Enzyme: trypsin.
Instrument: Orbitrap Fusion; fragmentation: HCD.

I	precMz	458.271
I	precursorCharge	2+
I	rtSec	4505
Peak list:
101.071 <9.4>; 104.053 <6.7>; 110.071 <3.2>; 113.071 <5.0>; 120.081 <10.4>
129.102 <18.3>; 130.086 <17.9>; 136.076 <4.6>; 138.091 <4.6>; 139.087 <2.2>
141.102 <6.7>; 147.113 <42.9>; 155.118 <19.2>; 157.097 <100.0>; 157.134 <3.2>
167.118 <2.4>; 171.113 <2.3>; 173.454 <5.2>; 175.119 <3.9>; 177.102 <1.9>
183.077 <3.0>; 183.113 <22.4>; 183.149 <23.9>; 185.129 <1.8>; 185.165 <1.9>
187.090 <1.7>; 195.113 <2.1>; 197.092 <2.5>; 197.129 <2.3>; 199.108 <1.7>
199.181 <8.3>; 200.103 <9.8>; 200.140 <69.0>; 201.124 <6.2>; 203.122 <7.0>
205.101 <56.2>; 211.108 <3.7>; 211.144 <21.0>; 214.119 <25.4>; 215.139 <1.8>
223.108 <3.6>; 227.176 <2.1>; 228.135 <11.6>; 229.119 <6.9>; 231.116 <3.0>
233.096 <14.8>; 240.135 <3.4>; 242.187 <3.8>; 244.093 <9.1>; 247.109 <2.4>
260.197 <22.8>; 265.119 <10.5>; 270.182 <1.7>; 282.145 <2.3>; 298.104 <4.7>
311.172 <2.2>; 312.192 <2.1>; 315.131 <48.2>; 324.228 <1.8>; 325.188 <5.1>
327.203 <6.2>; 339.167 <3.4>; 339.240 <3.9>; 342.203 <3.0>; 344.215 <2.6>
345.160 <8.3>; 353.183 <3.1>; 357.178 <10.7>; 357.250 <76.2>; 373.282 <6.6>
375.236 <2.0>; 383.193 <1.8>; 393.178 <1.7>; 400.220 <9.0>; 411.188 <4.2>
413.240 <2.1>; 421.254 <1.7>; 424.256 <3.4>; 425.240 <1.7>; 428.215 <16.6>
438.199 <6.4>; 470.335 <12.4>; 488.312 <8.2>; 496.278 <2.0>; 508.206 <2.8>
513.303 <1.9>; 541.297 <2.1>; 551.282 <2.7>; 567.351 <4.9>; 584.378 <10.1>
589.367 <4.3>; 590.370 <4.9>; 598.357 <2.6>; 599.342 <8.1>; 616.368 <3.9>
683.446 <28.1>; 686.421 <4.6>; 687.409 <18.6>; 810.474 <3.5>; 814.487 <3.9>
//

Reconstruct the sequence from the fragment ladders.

Neutral mass 914.527 Da (precursor m/z 458.271, 2+).

y series from the C-terminal end, starting value H2O + H+ (19.018):
y1 147.113: +128.095 = K
y2 260.197: +113.084 = L/I
y3 357.250: +97.053 = P
y4 470.335: +113.085 = L/I
y5 584.378: +114.043 = N
y6 683.446: +99.068 = V
y7 814.487: +131.041 = M
The whole peptide (MH+) lies 101.05 above the last y ion, matching T

So the match is TMVNLPIK, and its mass works out to 914.526 Da. The mass differences alone cannot distinguish L from I.

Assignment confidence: 0.99
Explained peaks: 104.053 imm(M), 129.102 y1-H2O, 130.086 y1-NH3, 147.113 y1, 205.101 a2, 233.096 b2, 242.187 y2-H2O, 260.197 y2, 324.228 internal LPI, 325.188 internal NLP, 327.203 internal VNL, 339.240 y3-H2O, 345.160 internal MVN, 357.250 y3, 424.256 internal VNLP, 470.335 y4, 567.351 y5-NH3, 584.378 y5, 683.446 y6, 814.487 y7